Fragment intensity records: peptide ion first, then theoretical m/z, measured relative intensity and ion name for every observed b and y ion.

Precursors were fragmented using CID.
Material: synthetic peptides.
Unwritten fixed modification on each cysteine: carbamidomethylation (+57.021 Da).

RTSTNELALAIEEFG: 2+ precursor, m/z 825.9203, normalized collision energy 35
258.156 [3] (b2)
345.188 [7] (b3)
352.150 [48] (y3)
401.706 [3] (b7^2)
437.225 [26] (b8^2)
446.236 [10] (b4)
481.193 [179] (y4)
493.767 [66] (b9^2)
529.285 [241] (b10^2)
560.279 [19] (b5)
585.828 [255] (b11^2)
594.277 [270] (y5)
650.349 [254] (b12^2)
665.314 [284] (y6)
689.321 [87] (b6)
714.870 [555] (b13^2)
778.398 [212] (y7)
788.404 [831] (b14^2)
802.405 [181] (b7)
849.435 [99] (y8)
873.442 [387] (b8)
962.519 [49] (y9)
986.527 [931] (b9)
1057.564 [826] (b10)
1091.562 [11] (y10)
1170.648 [999] (b11)
1205.605 [8] (y11)
1299.690 [207] (b12)
1306.652 [6] (y12)
1393.685 [7] (y13)
1428.733 [108] (b13)

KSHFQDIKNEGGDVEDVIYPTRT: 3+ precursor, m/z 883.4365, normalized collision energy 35
276.167 [13] (y2)
319.169 [6] (y5^2)
353.193 [29] (b3)
372.177 [25] (b6^2)
377.214 [14] (y3)
425.245 [4] (y7^2)
474.267 [652] (y4)
492.767 [26] (b8^2)
500.262 [52] (b4)
547.280 [7] (y9^2)
549.788 [31] (b9^2)
596.814 [10] (y10^2)
614.309 [137] (b10^2)
628.320 [57] (b5)
637.330 [963] (y5)
642.820 [42] (b11^2)
654.328 [18] (y11^2)
671.331 [59] (b12^2)
711.349 [47] (y13^2)
728.844 [554] (b13^2)
743.347 [340] (b6)
750.414 [745] (y6)
778.379 [367] (b14^2)
832.892 [30] (y15^2)
842.900 [352] (b15^2)
849.483 [473] (y7)
856.431 [274] (b7)
896.939 [103] (y16^2)
900.413 [370] (b16^2)
949.948 [702] (b17^2)
953.481 [481] (y17^2)
964.510 [417] (y8)
984.526 [138] (b8)
1006.490 [971] (b18^2)
1010.995 [76] (y18^2)
1075.024 [66] (y19^2)
1088.021 [999] (b19^2)
1093.552 [477] (y9)
1098.569 [32] (b9)
1136.548 [23] (b20^2)
1148.558 [192] (y20^2)
1187.072 [29] (b21^2)
1192.621 [310] (y10)
1217.088 [143] (y21^2)
1227.612 [34] (b10)
1260.604 [131] (y22^2)
1284.633 [10] (b11)
1307.648 [58] (y11)
1341.655 [13] (b12)
1364.669 [66] (y12)
1421.691 [142] (y13)
1456.682 [15] (b13)
1550.733 [34] (y14)
1555.750 [8] (b14)
1664.776 [35] (y15)
1684.792 [10] (b15)
1792.871 [2] (y16)
1799.819 [1] (b16)
1898.888 [1] (b17)
1905.955 [2] (y17)

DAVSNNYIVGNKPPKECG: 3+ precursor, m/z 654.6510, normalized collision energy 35
187.071 [10] (b2)
236.070 [2] (y2)
247.107 [1] (y4^2)
286.140 [52] (b3)
344.160 [4] (y6^2)
365.113 [6] (y3)
373.172 [12] (b4)
408.208 [10] (y7^2)
465.229 [2] (y8^2)
487.215 [7] (b5)
493.740 [31] (y9^2)
543.274 [24] (y10^2)
590.260 [29] (y5)
599.816 [16] (y11^2)
601.258 [15] (b6)
638.320 [26] (b12^2)
681.348 [25] (y12^2)
686.846 [5] (b13^2)
687.313 [29] (y6)
735.373 [5] (b14^2)
738.369 [40] (y13^2)
764.321 [13] (b7)
795.391 [89] (y14^2)
799.420 [6] (b15^2)
815.408 [12] (y7)
838.907 [999] (y15^2)
877.405 [6] (b8)
888.441 [277] (y16^2)
976.473 [8] (b9)
986.472 [4] (y9)
1033.495 [4] (b10)
1085.541 [3] (y10)
1147.538 [3] (b11)
1275.633 [1] (b12)
1361.688 [1] (y12)

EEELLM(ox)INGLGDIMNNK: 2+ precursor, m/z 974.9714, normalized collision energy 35
375.199 [173] (y3)
388.135 [68] (b3)
452.731 [27] (y8^2)
481.242 [7] (y9^2)
501.219 [124] (b4)
506.239 [333] (y4)
538.264 [37] (y10^2)
614.303 [141] (b5)
619.323 [185] (y5)
668.323 [36] (y12^2)
724.865 [210] (y13^2)
734.350 [240] (y6)
761.339 [294] (b6)
781.407 [177] (y14^2)
791.372 [999] (y7)
845.929 [160] (y15^2)
874.423 [403] (b7)
904.456 [148] (y8)
910.450 [511] (y16^2)
961.477 [663] (y9)
988.466 [47] (b8)
1045.487 [140] (b9)
1075.520 [988] (y10)
1158.571 [259] (b10)
1188.604 [541] (y11)
1215.593 [75] (b11)
1330.620 [165] (b12)
1335.640 [606] (y12)
1443.704 [206] (b13)
1448.724 [275] (y13)
1561.808 [71] (y14)
1574.744 [117] (b14)
1688.787 [62] (b15)
1690.850 [15] (y15)
1802.830 [99] (b16)
1819.893 [10] (y16)

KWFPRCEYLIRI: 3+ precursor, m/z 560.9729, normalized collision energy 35
158.094 [1] (b2^2)
201.147 [2] (y3^2)
280.155 [1] (b4^2)
288.203 [6] (y2)
315.182 [22] (b2)
339.221 [1] (y5^2)
358.206 [6] (b5^2)
401.287 [18] (y3)
438.221 [5] (b6^2)
462.250 [14] (b3)
483.758 [7] (y7^2)
502.742 [21] (b7^2)
514.371 [22] (y4)
561.808 [1] (y8^2)
584.274 [7] (b8^2)
610.334 [291] (y9^2)
640.816 [15] (b9^2)
677.434 [44] (y5)
683.869 [533] (y10^2)
715.404 [6] (b5)
775.408 [69] (b11^2)
776.908 [999] (y11^2)
806.477 [9] (y6)
875.435 [6] (b6)
966.508 [13] (y7)
1004.477 [1] (b7)
1167.540 [1] (b8)
1280.625 [1] (b9)

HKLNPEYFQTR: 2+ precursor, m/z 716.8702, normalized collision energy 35
266.161 [149] (b2)
276.167 [14] (y2)
360.195 [1] (b6^2)
379.245 [80] (b3)
404.225 [19] (y3)
422.203 [2] (y6^2)
470.730 [6] (y7^2)
493.288 [200] (b4)
515.261 [3] (b8^2)
527.751 [2] (y8^2)
551.294 [47] (y4)
584.293 [1] (y9^2)
590.341 [9] (b5)
629.814 [6] (b10^2)
648.341 [720] (y10^2)
714.357 [1] (y5)
843.400 [29] (y6)
882.447 [30] (b7)
940.452 [702] (y7)
1029.515 [18] (b8)
1054.495 [564] (y8)
1157.574 [21] (b9)
1167.579 [999] (y9)
1258.621 [11] (b10)
1295.674 [41] (y10)

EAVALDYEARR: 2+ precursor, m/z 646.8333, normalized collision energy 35
201.087 [123] (b2)
300.155 [186] (b3)
331.220 [20] (y2)
347.685 [899] (y5^2)
371.193 [75] (b4)
402.257 [197] (y3)
405.199 [65] (y6^2)
461.741 [63] (y7^2)
484.277 [50] (b5)
497.259 [169] (y8^2)
531.300 [35] (y4)
546.793 [168] (y9^2)
559.777 [2] (b10^2)
582.312 [668] (y10^2)
599.304 [215] (b6)
694.363 [999] (y5)
762.367 [15] (b7)
809.390 [88] (y6)
891.409 [17] (b8)
922.474 [40] (y7)
962.447 [3] (b9)
993.511 [36] (y8)
1092.580 [4] (y9)
1118.548 [178] (b10)
1163.617 [1] (y10)

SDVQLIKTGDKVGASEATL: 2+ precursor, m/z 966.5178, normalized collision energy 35
302.135 [35] (b3)
304.187 [5] (y3)
430.193 [79] (b4)
433.229 [11] (y4)
438.245 [6] (y9^2)
471.766 [12] (b9^2)
520.261 [16] (y5)
524.269 [6] (y11^2)
529.280 [8] (b10^2)
543.277 [400] (b5)
591.298 [24] (y6)
593.327 [7] (b11^2)
648.320 [66] (y7)
656.361 [320] (b6)
671.372 [14] (b13^2)
695.383 [25] (y14^2)
706.891 [34] (b14^2)
747.388 [85] (y8)
750.407 [49] (b15^2)
751.925 [71] (y15^2)
784.456 [42] (b7)
814.928 [150] (b16^2)
815.954 [88] (y16^2)
850.447 [228] (b17^2)
865.488 [999] (y17^2)
875.483 [381] (y9)
885.504 [278] (b8)
900.971 [278] (b18^2)
942.525 [67] (b9)
990.510 [74] (y10)
1047.532 [310] (y11)
1057.552 [385] (b10)
1148.579 [530] (y12)
1185.647 [155] (b11)
1276.674 [724] (y13)
1284.716 [352] (b12)
1341.737 [81] (b13)
1389.758 [266] (y14)
1412.774 [190] (b14)
1499.806 [45] (b15)
1502.842 [78] (y15)
1628.849 [15] (b16)
1630.901 [9] (y16)
1699.886 [10] (b17)